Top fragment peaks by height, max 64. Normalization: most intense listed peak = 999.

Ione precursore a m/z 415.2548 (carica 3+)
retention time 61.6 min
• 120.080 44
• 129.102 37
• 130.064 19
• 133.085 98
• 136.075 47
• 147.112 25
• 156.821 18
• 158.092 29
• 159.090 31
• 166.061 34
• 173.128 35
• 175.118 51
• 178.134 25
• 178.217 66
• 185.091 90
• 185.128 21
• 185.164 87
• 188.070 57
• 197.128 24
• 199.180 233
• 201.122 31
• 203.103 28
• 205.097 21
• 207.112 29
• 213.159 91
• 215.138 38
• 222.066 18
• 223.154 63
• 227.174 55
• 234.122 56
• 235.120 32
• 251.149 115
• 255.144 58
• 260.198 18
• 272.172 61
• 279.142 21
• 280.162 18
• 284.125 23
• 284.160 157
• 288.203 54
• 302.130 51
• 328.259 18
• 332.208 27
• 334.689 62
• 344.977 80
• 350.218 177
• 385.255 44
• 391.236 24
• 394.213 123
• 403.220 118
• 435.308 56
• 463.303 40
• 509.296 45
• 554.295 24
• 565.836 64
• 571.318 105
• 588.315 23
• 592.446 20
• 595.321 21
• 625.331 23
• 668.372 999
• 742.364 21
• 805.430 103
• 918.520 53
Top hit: ILVLHPGEIPR
Posterior probability: 0.99
Modifications: none
Chemical formula: C58H98N16O14
Share of listed intensity explained: 65%
Bond coverage: 9 of 10
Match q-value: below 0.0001
Protein match: Protocadherin-15 (PCDH15, Q96QU1)
Position in protein: 1024-1034
Neutral mass: 1242.743 Da
Order not fixed by the main ion series: G7-E8
Marked peaks: {"y6": 668.372, "a2": 199.180, "internal VLH": 350.218, "y7-H2O(2+)": 394.213, "y7(2+)": 403.220, "internal LH": 251.149, "y5": 571.318, "y7": 805.430, "internal LV": 213.159, "internal LV-CO": 185.164, "y10(2+)": 565.836, "internal LH-CO": 223.154, "y6(2+)": 334.689, "y2": 272.172, "y2-NH3": 255.144, "b2": 227.174, "y8": 918.520, "y1": 175.118, "y9(2+)": 509.296, "y3": 385.255, "internal LVLH": 463.303, "internal HP": 235.120, "y1-NH3": 158.092, "y5-NH3": 554.295, "internal PGE": 284.125}

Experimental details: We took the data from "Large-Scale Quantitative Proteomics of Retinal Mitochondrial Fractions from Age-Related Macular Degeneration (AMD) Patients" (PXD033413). This sample is of Homo sapiens origin. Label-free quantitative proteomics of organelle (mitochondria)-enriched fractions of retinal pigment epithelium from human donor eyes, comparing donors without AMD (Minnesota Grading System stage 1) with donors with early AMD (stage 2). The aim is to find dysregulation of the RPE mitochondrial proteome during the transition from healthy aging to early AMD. The sample: material: retinal pigment epithelium, organelle-enriched fraction; clinical group: early AMD (Minnesota Grading System stage 2). For digestion, trypsin was used. The instrument in this experiment was Orbitrap Fusion Lumos.